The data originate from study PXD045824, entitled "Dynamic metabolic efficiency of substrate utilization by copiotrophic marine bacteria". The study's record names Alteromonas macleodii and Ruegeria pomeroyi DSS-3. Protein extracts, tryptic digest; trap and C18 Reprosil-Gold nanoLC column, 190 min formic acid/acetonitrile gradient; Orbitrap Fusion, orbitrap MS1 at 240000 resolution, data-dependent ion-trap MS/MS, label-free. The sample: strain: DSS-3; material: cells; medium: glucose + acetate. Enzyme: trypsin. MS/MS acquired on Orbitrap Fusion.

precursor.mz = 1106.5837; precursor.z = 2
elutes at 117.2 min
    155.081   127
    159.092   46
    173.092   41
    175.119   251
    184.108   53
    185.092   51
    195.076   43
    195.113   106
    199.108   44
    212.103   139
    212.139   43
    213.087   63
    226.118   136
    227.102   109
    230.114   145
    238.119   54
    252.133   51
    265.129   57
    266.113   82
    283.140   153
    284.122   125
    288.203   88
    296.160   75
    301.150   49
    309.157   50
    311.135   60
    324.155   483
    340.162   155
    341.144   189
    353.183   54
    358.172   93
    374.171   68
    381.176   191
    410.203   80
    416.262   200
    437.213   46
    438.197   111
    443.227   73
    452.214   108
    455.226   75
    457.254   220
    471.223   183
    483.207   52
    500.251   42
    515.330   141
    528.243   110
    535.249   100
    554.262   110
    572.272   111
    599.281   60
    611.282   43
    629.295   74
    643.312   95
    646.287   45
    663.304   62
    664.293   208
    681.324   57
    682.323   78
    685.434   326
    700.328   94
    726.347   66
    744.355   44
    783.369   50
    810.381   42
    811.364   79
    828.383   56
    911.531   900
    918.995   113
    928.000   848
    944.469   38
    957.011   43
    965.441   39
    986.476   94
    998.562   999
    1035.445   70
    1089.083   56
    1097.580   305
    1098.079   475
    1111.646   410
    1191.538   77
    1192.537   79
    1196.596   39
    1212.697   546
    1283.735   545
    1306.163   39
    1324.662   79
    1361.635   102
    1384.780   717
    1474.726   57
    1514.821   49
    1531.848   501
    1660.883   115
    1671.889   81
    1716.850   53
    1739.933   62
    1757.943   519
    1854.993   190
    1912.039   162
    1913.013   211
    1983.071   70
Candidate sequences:
* QTAGPPEFTATLSPEGLVQLR - firm, 99%
PTMs: none; Monoisotopic mass: 2211.1535 Da; Cleavages seen: 17 of 20; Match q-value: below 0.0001; Protein match: OmpA domain protein (SPO3631, Q5LMD3); Location: 348-368; Protein's organism: Ruegeria pomeroyi; Observed mass: 2211.153 Da; Order taken from the database: Q1-T2, P14-E15, G16-L17
Fragment assignments: 175.12 y1+, 288.20 y2+, 416.26 y3+, 515.33 y4+, 685.43 y6+, 911.53 y8+, 998.56 y9+, 1111.65 y10+, 1212.70 y11+, 1283.74 y12+, 1384.78 y13+, 1531.85 y14+, 1660.88 y15+, 1757.94 y16+, 1854.99 y17+, 928.00 y17++, 1983.07 y19+, 230.11 b2+, 301.15 b3+, 358.17 b4+, 455.23 b5+, 681.32 b7+, 828.38 b8+, 1514.82 y14-NH3+, 1739.93 y16-H2O+, 919.00 y17-H2O++, 212.10 b2-H2O+, 213.09 b2-NH3+, 283.14 b3-H2O+, 284.12 b3-NH3+, 340.16 b4-H2O+, 341.14 b4-NH3+, 437.21 b5-H2O+, 438.20 b5-NH3+, 535.25 b6-NH3+, 663.30 b7-H2O+, 664.29 b7-NH3+, 810.38 b8-H2O+, 811.36 b8-NH3+, 1196.60 b12-H2O+, 1097.58 prec-H2O++, 1098.08 prec-NH3++, 155.08 int GP, 173.09 int TA, 185.09 int SP, 195.11 int PP, 199.11 int PE-CO, 226.12 int AGP, 227.10 int PE, 252.13 int GPP, 324.16 int PPE, 374.17 int PEF, 381.18 int GPPE, 471.22 int PPEF, 572.27 int PPEFT, 643.31 int PPEFTA